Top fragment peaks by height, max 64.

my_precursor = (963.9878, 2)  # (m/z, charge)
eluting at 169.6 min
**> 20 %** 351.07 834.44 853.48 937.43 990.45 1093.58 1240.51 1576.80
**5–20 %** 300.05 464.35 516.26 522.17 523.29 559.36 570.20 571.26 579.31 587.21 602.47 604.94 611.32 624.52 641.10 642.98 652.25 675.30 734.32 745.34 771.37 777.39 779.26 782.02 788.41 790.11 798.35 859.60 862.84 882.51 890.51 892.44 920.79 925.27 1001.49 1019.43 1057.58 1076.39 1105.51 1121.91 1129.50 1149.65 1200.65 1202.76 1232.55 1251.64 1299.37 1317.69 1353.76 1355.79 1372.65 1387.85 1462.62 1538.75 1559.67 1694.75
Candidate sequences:
* AGPYGQLFRPDNFIFGQ 99%
Modified residues: none
Calculated monoisotopic mass: 1925.9424 Da
Measured neutral mass: 1925.961 Da
Termini: one end was not made by the enzyme
Order taken from the database: A1-Y4, G5-Q6, P10-D11, F15-Q17
Peak labels:
| m/z | ion |
|---|---|
| 351.07 | y3 |
| 464.35 | y4 |
| 611.32 | y5 |
| 834.44 | b8 |
| 937.43 | y8 |
| 990.45 | b9 |
| 1076.39 | y9-NH3 |
| 1093.58 | y9 |
| 1202.76 | b11 |
| 1240.51 | y10 |
| 1353.76 | y11 |
| 1538.75 | y13 |
| 1559.67 | b14-NH3 |
| 1576.80 | b14 |

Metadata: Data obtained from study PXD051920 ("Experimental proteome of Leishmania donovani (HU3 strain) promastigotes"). In terms of species, the sample is from Leishmania donovani. Recorded for this sample: strain: HU3; material: promastigote cells; time: mid-logarithmic growth phase; medium: RPMI with 10% fetal bovine serum and hemin. The protease used was trypsin. Instrument: LTQ Orbitrap Velos. Fragments were measured at unit resolution, so match them within 0.5 m/z.